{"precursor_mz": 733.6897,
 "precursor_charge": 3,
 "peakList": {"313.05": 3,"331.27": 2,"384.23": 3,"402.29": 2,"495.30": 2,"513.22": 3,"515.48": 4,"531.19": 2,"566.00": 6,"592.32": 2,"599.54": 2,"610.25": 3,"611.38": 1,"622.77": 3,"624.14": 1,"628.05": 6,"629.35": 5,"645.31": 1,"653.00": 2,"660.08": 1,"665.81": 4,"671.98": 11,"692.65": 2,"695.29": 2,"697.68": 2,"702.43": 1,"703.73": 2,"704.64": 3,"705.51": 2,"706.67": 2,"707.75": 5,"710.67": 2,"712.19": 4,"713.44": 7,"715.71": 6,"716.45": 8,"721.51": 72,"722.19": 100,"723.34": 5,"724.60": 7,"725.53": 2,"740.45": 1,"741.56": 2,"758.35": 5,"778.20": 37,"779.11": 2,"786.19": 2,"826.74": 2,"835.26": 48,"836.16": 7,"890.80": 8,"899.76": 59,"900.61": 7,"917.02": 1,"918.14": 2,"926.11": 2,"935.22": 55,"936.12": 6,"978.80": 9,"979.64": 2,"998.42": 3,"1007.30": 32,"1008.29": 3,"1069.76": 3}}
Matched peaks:
| m/z | ion |
|---|---|
| 629.35 | y5 |
| 566.00 | y9++ |
| 778.20 | y13++ |
| 835.26 | y14++ +N |
| 899.76 | y15++ +E |
| 935.22 | y16++ +A |
| 978.80 | y17++ +S |
| 1007.30 | y18++ +G |
| 671.98 | y18+++ |
| 313.05 | b4-H2O |
| 384.23 | b5-H2O |
| 721.51 | y12++ or b14++ |
Ranked matches:
1) ADGSAENLPTLTRDEPEQQK | 99%
Modified residues: none
Matched intensity: 57%
Bonds covered: 8 of 19
Measured neutral mass: 2198.047 Da
Order not fixed by the main ion series: A1-D2, L8-L11, T12-E15, P16-K20

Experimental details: Species in the dataset: Bathymodiolus thermophilus and Bathymodiolus azoricus. Conditions of this sample: material: gill tissue. Proteolysis was carried out with trypsin. The fragment scans are low resolution (about ±0.5 m/z).